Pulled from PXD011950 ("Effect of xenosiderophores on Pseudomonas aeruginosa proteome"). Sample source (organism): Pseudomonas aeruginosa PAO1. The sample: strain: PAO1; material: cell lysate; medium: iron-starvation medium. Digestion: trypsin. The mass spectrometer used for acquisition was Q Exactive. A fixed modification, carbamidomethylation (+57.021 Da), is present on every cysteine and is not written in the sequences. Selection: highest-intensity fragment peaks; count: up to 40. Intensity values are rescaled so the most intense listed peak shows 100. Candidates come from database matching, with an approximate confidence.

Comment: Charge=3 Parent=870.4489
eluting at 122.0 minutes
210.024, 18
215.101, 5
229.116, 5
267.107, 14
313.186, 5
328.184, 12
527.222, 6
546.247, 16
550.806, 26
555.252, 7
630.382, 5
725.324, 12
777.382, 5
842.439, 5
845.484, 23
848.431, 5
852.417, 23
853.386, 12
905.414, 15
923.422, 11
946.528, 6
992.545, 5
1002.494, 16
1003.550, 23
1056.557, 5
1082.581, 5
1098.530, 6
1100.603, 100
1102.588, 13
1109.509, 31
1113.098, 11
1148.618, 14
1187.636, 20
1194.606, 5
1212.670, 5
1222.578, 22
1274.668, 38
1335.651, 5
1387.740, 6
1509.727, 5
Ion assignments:
267.107  b2
527.222  b4
546.247  b9-H2O 2+
550.806  y12 2+
555.252  b9 2+
630.382  y6
725.324  b6
845.484  y9
905.414  b8-H2O
923.422  b8
946.528  y10
1003.550  y11
1082.581  y12-H2O
1100.603  y12
1109.509  b9
1187.636  y13
1222.578  b10
1274.668  y14
1335.651  b11
1387.740  y15
1509.727  b13
Leading candidate: HEPYPTPTWLISSPGTGGTLATLGR (secure, 99%)
Modifications: none; Intensity explained: 70%; Backbone bonds with an ion: 13 of 24; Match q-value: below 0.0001; From protein: L-cysteine desulfhydrase Cds1 (cds1, Q9I4R3); Location: 177-201; Neutral mass: 2608.325 Da; Order not fixed by the main ion series: H1-E2, P3-Y4, P5-T6, P7-T8, G17-T19, L20-R25